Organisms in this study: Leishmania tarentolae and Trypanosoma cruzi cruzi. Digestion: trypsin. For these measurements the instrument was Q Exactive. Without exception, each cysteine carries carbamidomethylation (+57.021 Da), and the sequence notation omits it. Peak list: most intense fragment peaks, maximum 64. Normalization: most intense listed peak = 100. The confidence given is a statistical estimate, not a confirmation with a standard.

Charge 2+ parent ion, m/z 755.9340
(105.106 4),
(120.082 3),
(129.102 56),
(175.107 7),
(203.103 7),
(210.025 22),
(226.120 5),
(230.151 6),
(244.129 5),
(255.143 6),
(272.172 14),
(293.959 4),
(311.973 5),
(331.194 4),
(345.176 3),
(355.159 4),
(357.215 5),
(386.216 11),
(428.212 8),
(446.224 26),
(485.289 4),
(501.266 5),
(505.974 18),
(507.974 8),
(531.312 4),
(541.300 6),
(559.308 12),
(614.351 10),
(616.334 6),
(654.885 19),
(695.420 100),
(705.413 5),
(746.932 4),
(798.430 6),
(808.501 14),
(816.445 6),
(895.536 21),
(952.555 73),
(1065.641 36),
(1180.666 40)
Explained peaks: {"175.107": "a_2", "203.103": "b_2", "230.151": "int. TK", "244.129": "int. KD", "255.143": "y_2-NH3", "272.172": "y_2", "331.194": "b_3", "345.176": "int. TKD", "357.215": "int. KDL", "386.216": "y_3", "428.212": "b_4-H2O", "446.224": "b_4", "531.312": "a_5", "541.300": "b_5-H2O", "559.308": "b_5", "616.334": "b_6", "654.885": "y_12^2+", "695.420": "y_6", "705.413": "y_13^2+", "746.932": "p-H2O^2+", "798.430": "b_8-H2O", "808.501": "y_7", "816.445": "b_8", "895.536": "y_8", "952.555": "y_9", "1065.641": "y_10", "1180.666": "y_11"}
Potential peptides:
1) TTKDLGSIPIVNPR: 99%
Modified residues: none | Elemental formula: C66H115N19O21 | Calculated mass: 1509.8515 Da | Precursor mass error: +1.3 ppm | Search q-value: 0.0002 | Stretches of unproven order: P9-V11, P13-R14